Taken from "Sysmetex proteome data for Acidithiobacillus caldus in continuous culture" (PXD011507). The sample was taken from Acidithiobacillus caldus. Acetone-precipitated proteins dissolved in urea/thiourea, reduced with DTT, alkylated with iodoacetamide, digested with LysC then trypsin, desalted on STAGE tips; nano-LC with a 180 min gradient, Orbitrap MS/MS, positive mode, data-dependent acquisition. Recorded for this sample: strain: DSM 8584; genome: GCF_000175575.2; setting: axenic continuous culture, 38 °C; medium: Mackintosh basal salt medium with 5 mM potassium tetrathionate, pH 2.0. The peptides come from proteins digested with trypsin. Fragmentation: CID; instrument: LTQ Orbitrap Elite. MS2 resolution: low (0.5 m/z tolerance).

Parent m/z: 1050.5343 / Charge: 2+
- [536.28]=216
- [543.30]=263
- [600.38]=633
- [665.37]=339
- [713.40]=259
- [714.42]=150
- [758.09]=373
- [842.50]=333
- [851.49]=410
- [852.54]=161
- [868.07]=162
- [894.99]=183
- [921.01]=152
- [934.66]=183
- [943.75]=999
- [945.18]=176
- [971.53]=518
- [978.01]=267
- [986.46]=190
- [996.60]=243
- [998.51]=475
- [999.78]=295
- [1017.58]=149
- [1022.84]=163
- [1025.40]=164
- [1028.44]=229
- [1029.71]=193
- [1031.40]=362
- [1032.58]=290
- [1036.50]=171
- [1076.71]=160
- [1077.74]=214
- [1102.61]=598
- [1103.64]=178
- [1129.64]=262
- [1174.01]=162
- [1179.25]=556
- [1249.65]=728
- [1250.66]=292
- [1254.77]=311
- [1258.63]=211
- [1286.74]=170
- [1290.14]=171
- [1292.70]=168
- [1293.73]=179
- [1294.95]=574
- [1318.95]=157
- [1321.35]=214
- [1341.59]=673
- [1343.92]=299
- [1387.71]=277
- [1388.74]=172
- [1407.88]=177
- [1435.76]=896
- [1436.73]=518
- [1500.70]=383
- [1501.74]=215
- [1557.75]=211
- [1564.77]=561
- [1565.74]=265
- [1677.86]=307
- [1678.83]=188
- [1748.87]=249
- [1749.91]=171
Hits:
1. TLHALEWFMEELGPEGIK - 99%
Modifications: none
Error: +6.8 ppm
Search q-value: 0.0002
Observed mass: 2099.054 Da
Residues whose order the peaks leave open: T1-L2, P14-G16, I17-K18
Interpreted peaks: 543.30: y5; 600.38: y6; 713.40: y7; 842.50: y8; 971.53: y9; 1102.61: y10; 1249.65: y11; 1435.76: y12; 1564.77: y13; 1677.86: y14; 1748.87: y15; 943.75: y16^2; 536.28: b5; 665.37: b6; 851.49: b7; 998.51: b8; 1129.64: b9; 1258.63: b10; 1387.71: b11; 1500.70: b12; 1557.75: b13; 921.01: b16^2; 934.66: y16-H2O^2; 714.42: y7 M+1; 852.54: b7 M+1; 1103.64: y10 M+1; 1250.66: y11 M+1; 1388.74: b11 M+1; 1436.73: y12 M+1; 1501.74: b12 M+1; 1565.74: y13 M+1; 1678.83: y14 M+1; 1749.91: y15 M+1